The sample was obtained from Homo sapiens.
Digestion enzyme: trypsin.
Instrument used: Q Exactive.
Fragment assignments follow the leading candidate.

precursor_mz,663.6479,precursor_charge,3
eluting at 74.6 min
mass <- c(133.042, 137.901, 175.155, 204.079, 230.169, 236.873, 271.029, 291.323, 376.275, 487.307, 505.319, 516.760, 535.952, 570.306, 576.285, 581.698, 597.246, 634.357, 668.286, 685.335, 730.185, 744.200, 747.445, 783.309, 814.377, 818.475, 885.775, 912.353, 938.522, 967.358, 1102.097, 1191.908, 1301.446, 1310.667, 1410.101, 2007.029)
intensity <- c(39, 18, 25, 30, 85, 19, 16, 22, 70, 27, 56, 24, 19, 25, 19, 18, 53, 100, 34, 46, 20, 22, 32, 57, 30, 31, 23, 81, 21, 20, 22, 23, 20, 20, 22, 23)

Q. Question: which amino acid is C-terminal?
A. Residue: lysine (K).

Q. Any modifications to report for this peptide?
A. Yes, the peptide carries a TMT 6/10/11-plex tag on the N-terminus, phosphorylation on S1, carbamidomethylation on C8 and a TMT 6/10/11-plex tag on K13.

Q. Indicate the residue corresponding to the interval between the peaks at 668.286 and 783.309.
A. The peaks are 115.023 apart, matching aspartate (D) with residue mass 115.027.

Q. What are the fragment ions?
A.
376.275: y1
505.319: y2
634.357: y3
747.445: y4
818.475: y5
597.246: b3
668.286: b4
783.309: b5
912.353: b6
487.307: y2-H2O
570.306: b4-H3PO4
685.335: b5-H3PO4
814.377: b6-H3PO4
133.042: imm(C(cam))
230.169: cleaved tag

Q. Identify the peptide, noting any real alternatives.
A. (tmt)-S(ph)EAADEVC(cam)ALEEK(tmt)
Confidence: 99%

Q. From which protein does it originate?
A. Ran-binding protein 3 (RANBP3, Q9H6Z4), residues 221 to 233.

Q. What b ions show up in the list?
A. b3, b4, b5 and b6.